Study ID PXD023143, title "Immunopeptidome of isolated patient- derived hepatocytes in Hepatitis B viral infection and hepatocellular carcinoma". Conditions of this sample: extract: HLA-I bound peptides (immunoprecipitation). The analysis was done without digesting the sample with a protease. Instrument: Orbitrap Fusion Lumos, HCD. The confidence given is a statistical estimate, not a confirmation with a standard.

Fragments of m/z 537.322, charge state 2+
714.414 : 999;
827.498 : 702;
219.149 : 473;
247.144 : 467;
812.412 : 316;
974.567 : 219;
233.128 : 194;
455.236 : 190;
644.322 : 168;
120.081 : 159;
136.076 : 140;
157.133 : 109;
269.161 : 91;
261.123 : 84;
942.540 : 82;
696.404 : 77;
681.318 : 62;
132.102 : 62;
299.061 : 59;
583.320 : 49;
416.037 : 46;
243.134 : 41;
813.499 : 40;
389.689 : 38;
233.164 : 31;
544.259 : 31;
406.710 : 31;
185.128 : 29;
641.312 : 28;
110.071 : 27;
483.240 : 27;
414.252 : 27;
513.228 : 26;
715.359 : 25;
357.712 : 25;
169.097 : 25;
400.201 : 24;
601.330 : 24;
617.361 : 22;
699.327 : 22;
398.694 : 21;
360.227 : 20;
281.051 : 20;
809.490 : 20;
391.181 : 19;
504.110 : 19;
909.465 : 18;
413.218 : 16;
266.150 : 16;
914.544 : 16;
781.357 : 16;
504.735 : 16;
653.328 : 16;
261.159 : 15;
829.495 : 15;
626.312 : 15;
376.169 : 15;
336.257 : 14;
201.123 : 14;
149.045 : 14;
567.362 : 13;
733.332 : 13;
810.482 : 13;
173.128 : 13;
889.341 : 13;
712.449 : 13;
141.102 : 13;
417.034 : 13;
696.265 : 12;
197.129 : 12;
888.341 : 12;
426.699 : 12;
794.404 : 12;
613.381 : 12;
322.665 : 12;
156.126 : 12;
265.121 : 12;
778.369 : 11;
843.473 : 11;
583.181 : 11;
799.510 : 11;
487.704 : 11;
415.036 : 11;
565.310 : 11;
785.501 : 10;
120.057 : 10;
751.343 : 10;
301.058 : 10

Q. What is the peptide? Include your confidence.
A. VFLPRVTEL
How sure: high

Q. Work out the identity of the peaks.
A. 132.102: y(1); 617.361: y(5); 714.414: y(6); 357.712: y(6)^2+; 827.498: y(7); 414.252: y(7)^2+; 974.567: y(8); 247.144: b(2); 360.227: b(3); 613.381: b(5); 712.449: b(6); 813.499: b(7); 942.540: b(8); 243.134: y(2)-18; 696.404: y(6)-18; 809.490: y(7)-18; 219.149: a(2); 785.501: a(7); 914.544: a(8); 173.128: int(VT-28); 201.123: int(VT); 233.164: int(FL-28); 261.159: int(FL); 583.320: int(PRVTE); 120.081: F immonium
Probable second peptide in the scan: YPPAPFMHI [z=2] - 261.123: b(2); 269.161: y(2); 400.201: y(3); 644.322: y(5); 715.359: y(6); 812.412: y(7); 909.465: y(8)